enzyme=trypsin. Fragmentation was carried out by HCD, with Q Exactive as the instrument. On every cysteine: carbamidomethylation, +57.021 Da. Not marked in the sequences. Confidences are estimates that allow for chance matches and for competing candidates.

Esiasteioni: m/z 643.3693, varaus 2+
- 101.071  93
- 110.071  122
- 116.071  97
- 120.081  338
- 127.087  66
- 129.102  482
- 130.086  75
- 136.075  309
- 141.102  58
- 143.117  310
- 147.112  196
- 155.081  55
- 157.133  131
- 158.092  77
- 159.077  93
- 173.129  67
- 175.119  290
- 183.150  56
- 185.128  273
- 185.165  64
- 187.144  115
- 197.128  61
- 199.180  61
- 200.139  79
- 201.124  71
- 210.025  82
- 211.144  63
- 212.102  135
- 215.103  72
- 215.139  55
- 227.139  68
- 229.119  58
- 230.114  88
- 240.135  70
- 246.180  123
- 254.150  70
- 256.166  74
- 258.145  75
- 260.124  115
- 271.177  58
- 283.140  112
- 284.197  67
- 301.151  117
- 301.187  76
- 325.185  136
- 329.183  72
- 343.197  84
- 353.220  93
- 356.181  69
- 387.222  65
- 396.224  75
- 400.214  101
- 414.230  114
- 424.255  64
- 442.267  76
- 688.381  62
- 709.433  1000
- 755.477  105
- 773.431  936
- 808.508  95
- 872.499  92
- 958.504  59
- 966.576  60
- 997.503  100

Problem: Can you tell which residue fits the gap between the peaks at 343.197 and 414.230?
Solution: The gap amounts to 71.033; the matching residue is alanine (A) at residue mass 71.037.

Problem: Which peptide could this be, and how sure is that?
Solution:
1) LAASAVPALVM[Oxidation]AR (very high, 99%)

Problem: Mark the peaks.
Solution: [(157.133, "a2"), (158.092, "y1-NH3"), (175.119, "y1"), (185.128, "b2"), (212.102, "internal-AAS-H2O"), (230.114, "internal-AAS"), (240.135, "internal-SAV-H2O"), (256.166, "b3"), (258.145, "internal-SAV"), (284.197, "internal-ALV"), (301.151, "internal-AASA"), (325.185, "b4-H2O"), (329.183, "internal-ASAV"), (343.197, "b4"), (387.222, "y7^2"), (396.224, "b5-H2O"), (414.230, "b5"), (709.433, "y7-CH4SO"), (773.431, "y7"), (808.508, "y8-CH4SO"), (872.499, "y8"), (966.576, "y10-CH4SO")]

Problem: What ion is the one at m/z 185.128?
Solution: Ion b2 is the peak at m/z 185.128: the first 2 residues (LA), charge 1+.

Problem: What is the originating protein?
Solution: Large ribosomal subunit protein uL4 (rpl4, Q54Z69, Dictyostelium discoideum), residues 126 to 138.

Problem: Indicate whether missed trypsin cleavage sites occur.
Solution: There are none.